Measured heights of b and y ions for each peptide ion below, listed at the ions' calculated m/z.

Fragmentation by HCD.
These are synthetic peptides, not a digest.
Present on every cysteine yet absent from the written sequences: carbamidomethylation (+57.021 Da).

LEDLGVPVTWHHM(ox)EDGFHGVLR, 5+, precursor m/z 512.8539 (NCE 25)
moz=175.119 h=1 annotation=y1
moz=243.134 h=6 annotation=b2
moz=288.203 h=1 annotation=y2
moz=291.180 h=3 annotation=y5²⁺
moz=358.161 h=6 annotation=b3
moz=393.224 h=7 annotation=y7²⁺
moz=438.540 h=2 annotation=y11³⁺
moz=444.293 h=4 annotation=y4
moz=450.738 h=2 annotation=y8²⁺
moz=471.245 h=1 annotation=b4
moz=484.226 h=100 annotation=y12³⁺
moz=511.250 h=1 annotation=b13³⁺
moz=515.259 h=1 annotation=y9²⁺
moz=528.266 h=24 annotation=b5
moz=546.253 h=4 annotation=y13³⁺
moz=579.935 h=27 annotation=y14³⁺
moz=588.777 h=2 annotation=y10²⁺
moz=612.958 h=14 annotation=y15³⁺
moz=627.335 h=12 annotation=b6
moz=645.309 h=85 annotation=y16³⁺
moz=657.306 h=4 annotation=y11²⁺
moz=697.339 h=3 annotation=y18³⁺
moz=725.836 h=3 annotation=y12²⁺
moz=869.399 h=5 annotation=y14²⁺
moz=918.934 h=1 annotation=y15²⁺

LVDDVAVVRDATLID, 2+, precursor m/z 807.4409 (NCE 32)
moz=134.045 h=2 annotation=y1
moz=213.160 h=68 annotation=b2
moz=247.129 h=55 annotation=y2
moz=328.187 h=28 annotation=b3
moz=360.213 h=2 annotation=y3
moz=443.214 h=71 annotation=b4
moz=461.261 h=3 annotation=y4
moz=484.282 h=2 annotation=b9²⁺
moz=541.796 h=8 annotation=b10²⁺
moz=542.282 h=18 annotation=b5
moz=577.314 h=5 annotation=b11²⁺
moz=613.319 h=18 annotation=b6
moz=627.838 h=8 annotation=b12²⁺
moz=684.380 h=3 annotation=b13²⁺
moz=712.388 h=8 annotation=b7
moz=803.426 h=30 annotation=y7
moz=811.456 h=2 annotation=b8
moz=902.494 h=47 annotation=y8
moz=967.557 h=9 annotation=b9
moz=1001.563 h=46 annotation=y9
moz=1072.600 h=100 annotation=y10
moz=1082.584 h=10 annotation=b10
moz=1153.621 h=18 annotation=b11
moz=1171.668 h=21 annotation=y11
moz=1254.669 h=50 annotation=b12
moz=1286.695 h=14 annotation=y12
moz=1367.753 h=65 annotation=b13
moz=1401.722 h=47 annotation=y13
moz=1500.790 h=2 annotation=y14

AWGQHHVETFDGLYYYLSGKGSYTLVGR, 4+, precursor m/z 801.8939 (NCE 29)
moz=175.119 h=40 annotation=y1
moz=232.140 h=18 annotation=y2
moz=258.124 h=39 annotation=b2
moz=331.209 h=12 annotation=y3
moz=359.164 h=10 annotation=b6²⁺
moz=473.220 h=38 annotation=b8²⁺
moz=490.780 h=13 annotation=y9²⁺
moz=519.291 h=21 annotation=y10²⁺
moz=523.744 h=40 annotation=b9²⁺
moz=562.807 h=34 annotation=y11²⁺
moz=576.298 h=12 annotation=y15³⁺
moz=602.274 h=15 annotation=b15³⁺
moz=619.349 h=45 annotation=y12²⁺
moz=654.791 h=48 annotation=b11²⁺
moz=683.302 h=76 annotation=b12²⁺
moz=700.880 h=80 annotation=y13²⁺
moz=739.844 h=65 annotation=b13²⁺
moz=782.412 h=100 annotation=y14²⁺
moz=797.062 h=20 annotation=y21³⁺
moz=821.376 h=33 annotation=b14²⁺
moz=852.457 h=84 annotation=y8
moz=863.944 h=93 annotation=y15²⁺
moz=902.908 h=30 annotation=b15²⁺
moz=921.457 h=27 annotation=y24³⁺
moz=948.996 h=50 annotation=y17²⁺
moz=983.151 h=37 annotation=y26³⁺
moz=1006.510 h=53 annotation=y18²⁺
moz=1037.574 h=32 annotation=y10
moz=1124.606 h=63 annotation=y11
moz=1130.568 h=26 annotation=y20²⁺
moz=1237.690 h=24 annotation=y12

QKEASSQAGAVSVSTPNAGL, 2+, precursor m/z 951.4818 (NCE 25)
moz=471.256 h=100 annotation=y5
moz=572.304 h=16 annotation=y6
moz=659.336 h=22 annotation=y7
moz=821.905 h=4 annotation=b17²⁺
moz=830.400 h=5 annotation=b8
moz=845.436 h=23 annotation=y9
moz=857.424 h=17 annotation=b18²⁺
moz=944.505 h=9 annotation=y10
moz=958.459 h=10 annotation=b10
moz=1057.527 h=27 annotation=b11
moz=1072.563 h=5 annotation=y12
moz=1143.600 h=4 annotation=y13
moz=1243.628 h=13 annotation=b13
moz=1431.707 h=17 annotation=b15
moz=1445.723 h=5 annotation=y16

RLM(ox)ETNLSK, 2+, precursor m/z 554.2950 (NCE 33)
moz=147.113 h=47 annotation=y1
moz=234.145 h=74 annotation=y2
moz=270.192 h=4 annotation=b2
moz=324.163 h=4 annotation=b5²⁺
moz=347.229 h=13 annotation=y3
moz=381.184 h=7 annotation=b6²⁺
moz=417.228 h=7 annotation=b3
moz=437.726 h=7 annotation=b7²⁺
moz=461.272 h=4 annotation=y4
moz=546.270 h=17 annotation=b4
moz=562.320 h=6 annotation=y5
moz=647.318 h=14 annotation=b5
moz=761.361 h=100 annotation=b6
moz=874.445 h=50 annotation=b7
moz=961.477 h=33 annotation=b8

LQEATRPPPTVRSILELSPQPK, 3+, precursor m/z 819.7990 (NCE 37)
moz=147.113 h=35 annotation=y1
moz=242.150 h=21 annotation=b2
moz=244.166 h=100 annotation=y2
moz=371.193 h=13 annotation=b3
moz=469.277 h=10 annotation=y4
moz=699.378 h=31 annotation=b6
moz=830.481 h=10 annotation=b15²⁺
moz=895.002 h=69 annotation=b16²⁺
moz=951.544 h=21 annotation=b17²⁺
moz=995.060 h=39 annotation=b18²⁺
moz=1043.586 h=8 annotation=b19²⁺
moz=1107.616 h=42 annotation=b20²⁺

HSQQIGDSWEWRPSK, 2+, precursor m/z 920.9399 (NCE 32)
moz=147.113 h=18 annotation=y1
moz=225.098 h=74 annotation=b2
moz=331.198 h=20 annotation=y3
moz=353.157 h=16 annotation=b3
moz=481.215 h=43 annotation=b4
moz=487.299 h=11 annotation=y4
moz=594.299 h=39 annotation=b5
moz=673.378 h=36 annotation=y5
moz=766.348 h=27 annotation=b7
moz=802.421 h=13 annotation=y6
moz=847.887 h=14 annotation=b14²⁺
moz=852.410 h=16 annotation=y14²⁺
moz=988.500 h=14 annotation=y7
moz=1075.532 h=70 annotation=y8
moz=1168.502 h=13 annotation=b10
moz=1190.559 h=15 annotation=y9
moz=1247.580 h=100 annotation=y10
moz=1360.664 h=57 annotation=y11
moz=1488.723 h=41 annotation=y12
moz=1616.782 h=29 annotation=y13
moz=1703.814 h=37 annotation=y14

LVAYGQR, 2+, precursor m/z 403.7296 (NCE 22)
moz=175.119 h=4 annotation=y1
moz=213.160 h=30 annotation=b2
moz=284.197 h=5 annotation=b3
moz=297.653 h=2 annotation=y5²⁺
moz=347.188 h=5 annotation=y6²⁺
moz=360.199 h=8 annotation=y3
moz=504.282 h=2 annotation=b5
moz=523.262 h=14 annotation=y4
moz=594.299 h=100 annotation=y5
moz=693.368 h=9 annotation=y6

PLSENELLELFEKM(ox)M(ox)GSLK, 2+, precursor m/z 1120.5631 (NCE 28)
moz=211.144 h=31 annotation=b2
moz=260.197 h=9 annotation=y2
moz=298.176 h=15 annotation=b3
moz=347.229 h=9 annotation=y3
moz=404.250 h=17 annotation=y4
moz=427.219 h=32 annotation=b4
moz=541.262 h=13 annotation=b5
moz=551.286 h=15 annotation=y5
moz=670.304 h=56 annotation=b6
moz=698.321 h=30 annotation=y6
moz=783.388 h=100 annotation=b7
moz=826.416 h=43 annotation=y7
moz=896.472 h=32 annotation=b8
moz=955.459 h=29 annotation=y8
moz=1025.515 h=72 annotation=b9
moz=1102.527 h=53 annotation=y9
moz=1138.599 h=36 annotation=b10
moz=1215.611 h=32 annotation=y10
moz=1344.654 h=16 annotation=y11
moz=1457.738 h=13 annotation=y12

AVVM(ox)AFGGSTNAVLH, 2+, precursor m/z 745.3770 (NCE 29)
moz=156.077 h=64 annotation=y1
moz=171.113 h=52 annotation=b2
moz=269.161 h=51 annotation=y2
moz=270.181 h=53 annotation=b3
moz=368.229 h=16 annotation=y3
moz=417.217 h=40 annotation=b4
moz=428.220 h=1 annotation=y9²⁺
moz=439.266 h=9 annotation=y4
moz=488.254 h=32 annotation=b5
moz=501.754 h=3 annotation=y10²⁺
moz=537.272 h=3 annotation=y11²⁺
moz=553.309 h=9 annotation=y5
moz=610.790 h=19 annotation=y12²⁺
moz=635.322 h=10 annotation=b6
moz=654.357 h=11 annotation=y6
moz=660.324 h=20 annotation=y13²⁺
moz=692.344 h=3 annotation=b7
moz=741.389 h=13 annotation=y7
moz=749.365 h=2 annotation=b8
moz=798.410 h=26 annotation=y8
moz=836.397 h=1 annotation=b9
moz=855.432 h=100 annotation=y9
moz=1002.500 h=76 annotation=y10
moz=1051.488 h=2 annotation=b11
moz=1073.537 h=61 annotation=y11
moz=1122.525 h=3 annotation=b12
moz=1220.573 h=20 annotation=y12
moz=1221.593 h=8 annotation=b13
moz=1319.641 h=5 annotation=y13

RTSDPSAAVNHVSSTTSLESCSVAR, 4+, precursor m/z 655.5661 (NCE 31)
moz=175.119 h=15 annotation=y1
moz=246.156 h=14 annotation=y2
moz=296.647 h=4 annotation=y5²⁺
moz=322.654 h=1 annotation=b6²⁺
moz=340.163 h=7 annotation=y6²⁺
moz=345.224 h=9 annotation=y3
moz=358.172 h=3 annotation=b7²⁺
moz=393.691 h=6 annotation=b8²⁺
moz=404.685 h=1 annotation=y7²⁺
moz=432.257 h=34 annotation=y4
moz=443.225 h=2 annotation=b9²⁺
moz=460.215 h=39 annotation=b4
moz=461.227 h=10 annotation=y8²⁺
moz=555.266 h=11 annotation=y10²⁺
moz=557.268 h=3 annotation=b5
moz=568.776 h=25 annotation=b11²⁺
moz=592.287 h=36 annotation=y5
moz=618.310 h=33 annotation=b12²⁺
moz=635.643 h=1 annotation=y18³⁺
moz=644.300 h=7 annotation=b6
moz=659.322 h=2 annotation=y19³⁺
moz=661.826 h=22 annotation=b13²⁺
moz=679.319 h=100 annotation=y6
moz=688.332 h=1 annotation=y20³⁺
moz=705.342 h=12 annotation=b14²⁺
moz=715.337 h=9 annotation=b7
moz=742.357 h=5 annotation=y14²⁺
moz=755.866 h=10 annotation=b15²⁺
moz=786.374 h=9 annotation=b8
moz=806.390 h=10 annotation=b16²⁺
moz=808.362 h=75 annotation=y7
moz=810.886 h=1 annotation=y15²⁺
moz=849.906 h=18 annotation=b17²⁺
moz=885.442 h=6 annotation=b9
moz=906.448 h=4 annotation=b18²⁺
moz=921.446 h=12 annotation=y8
moz=970.969 h=4 annotation=b19²⁺
moz=999.485 h=9 annotation=b10
moz=1008.478 h=9 annotation=y9
moz=1109.526 h=2 annotation=y10
moz=1136.544 h=4 annotation=b11
moz=1235.613 h=2 annotation=b12

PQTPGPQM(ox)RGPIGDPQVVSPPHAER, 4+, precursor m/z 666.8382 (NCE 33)
moz=175.119 h=12 annotation=y1
moz=226.119 h=100 annotation=b2
moz=256.632 h=7 annotation=y4²⁺
moz=304.162 h=3 annotation=y2
moz=305.159 h=11 annotation=y5²⁺
moz=327.166 h=51 annotation=b3
moz=353.685 h=55 annotation=y6²⁺
moz=375.199 h=5 annotation=y3
moz=397.201 h=15 annotation=y7²⁺
moz=446.735 h=4 annotation=y8²⁺
moz=481.241 h=2 annotation=b5
moz=496.270 h=2 annotation=y9²⁺
moz=512.258 h=8 annotation=y4
moz=533.759 h=3 annotation=b10²⁺
moz=582.285 h=2 annotation=b11²⁺
moz=608.825 h=9 annotation=y11²⁺
moz=609.310 h=45 annotation=y5
moz=638.827 h=15 annotation=b12²⁺
moz=706.352 h=84 annotation=b7
moz=706.363 h=84 annotation=y6
moz=724.851 h=81 annotation=b14²⁺
moz=773.378 h=7 annotation=b15²⁺
moz=780.062 h=8 annotation=y22³⁺
moz=793.395 h=90 annotation=y7
moz=837.407 h=34 annotation=b16²⁺
moz=886.941 h=10 annotation=b17²⁺
moz=892.464 h=59 annotation=y8
moz=991.532 h=18 annotation=y9
moz=1216.643 h=9 annotation=y11
moz=1448.695 h=5 annotation=b14

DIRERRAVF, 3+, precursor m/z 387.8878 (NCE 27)
moz=166.086 h=100 annotation=y1
moz=265.155 h=8 annotation=y2
moz=324.701 h=38 annotation=y5²⁺
moz=335.685 h=9 annotation=b5²⁺
moz=385.219 h=23 annotation=b3
moz=389.222 h=23 annotation=y6²⁺
moz=413.736 h=16 annotation=b6²⁺
moz=467.272 h=8 annotation=y7²⁺
moz=514.262 h=15 annotation=b4

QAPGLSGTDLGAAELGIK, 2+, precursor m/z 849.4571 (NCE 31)
moz=147.113 h=7 annotation=y1
moz=200.103 h=8 annotation=b2
moz=260.197 h=3 annotation=y2
moz=297.156 h=2 annotation=b3
moz=317.218 h=10 annotation=y3
moz=354.177 h=1 annotation=b4
moz=430.302 h=10 annotation=y4
moz=467.261 h=5 annotation=b5
moz=559.345 h=5 annotation=y5
moz=630.382 h=7 annotation=y6
moz=672.872 h=1 annotation=y14²⁺
moz=701.419 h=5 annotation=y7
moz=749.909 h=100 annotation=y16²⁺
moz=758.441 h=17 annotation=y8
moz=785.428 h=6 annotation=y17²⁺
moz=871.525 h=14 annotation=y9
moz=940.473 h=2 annotation=b10
moz=986.552 h=10 annotation=y10
moz=1068.532 h=1 annotation=b12
moz=1087.599 h=7 annotation=y11
moz=1144.621 h=20 annotation=y12
moz=1231.653 h=31 annotation=y13
moz=1344.737 h=3 annotation=y14
moz=1401.758 h=6 annotation=y15
moz=1498.811 h=17 annotation=y16